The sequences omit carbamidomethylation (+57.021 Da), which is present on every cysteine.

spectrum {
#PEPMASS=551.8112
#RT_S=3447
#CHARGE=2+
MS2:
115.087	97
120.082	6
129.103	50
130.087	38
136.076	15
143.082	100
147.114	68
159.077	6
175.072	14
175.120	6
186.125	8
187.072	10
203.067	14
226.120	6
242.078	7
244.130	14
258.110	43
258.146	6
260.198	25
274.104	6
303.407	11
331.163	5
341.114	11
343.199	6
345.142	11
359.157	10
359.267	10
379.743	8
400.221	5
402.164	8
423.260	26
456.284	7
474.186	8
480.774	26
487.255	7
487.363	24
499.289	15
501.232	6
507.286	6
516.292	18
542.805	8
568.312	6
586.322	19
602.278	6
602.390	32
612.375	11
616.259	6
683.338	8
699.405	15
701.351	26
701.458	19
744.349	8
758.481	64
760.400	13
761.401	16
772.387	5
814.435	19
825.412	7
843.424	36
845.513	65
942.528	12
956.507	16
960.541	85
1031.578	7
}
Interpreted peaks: 147.114 [y1] | 260.198 [y2] | 359.267 [y3] | 487.363 [y4] | 602.390 [y5] | 701.458 [y6] | 758.481 [y7] | 379.743 [y7^2] | 845.513 [y8] | 423.260 [y8^2] | 960.541 [y9] | 480.774 [y9^2] | 1031.578 [y10] | 516.292 [y10^2] | 143.082 [b2] | 258.110 [b3] | 345.142 [b4] | 402.164 [b5] | 501.232 [b6] | 616.259 [b7] | 744.349 [b8] | 843.424 [b9] | 956.507 [b10] | 129.103 [y1-18] | 130.087 [y1-17] | 942.528 [y9-18] | 507.286 [y10-18^2] | 825.412 [b9-18] | 115.087 [a2] | 542.805 [precursor-18^2] | 159.077 [int. AD-28] | 175.072 [int. DS-28] | 187.072 [int. AD] | 203.067 [int. DS] | 244.130 [int. DK] | 274.104 [int. ADS] | 343.199 [int. VDK] | 359.157 [int. DSGV] | 400.221 [int. GVDK] | 456.284 [int. DKVI]
Putative IDs:
* AADSGVDKVIK (0.99)
Elemental formula: C47H83N13O17; Theoretical neutral mass: 1101.6030 Da; Error: +4.4 ppm; Backbone bonds with an ion: 10 of 10; From protein: RutC family protein UK114 (UK114, Q9V3W0); Location: 68-78; Protein's organism: Drosophila melanogaster; Order not shown by the fragments: none

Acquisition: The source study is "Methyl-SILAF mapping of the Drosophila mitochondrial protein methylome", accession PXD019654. Organism: Drosophila melanogaster. Enzymatic digestion was performed using trypsin. The data were collected using HCD fragmentation.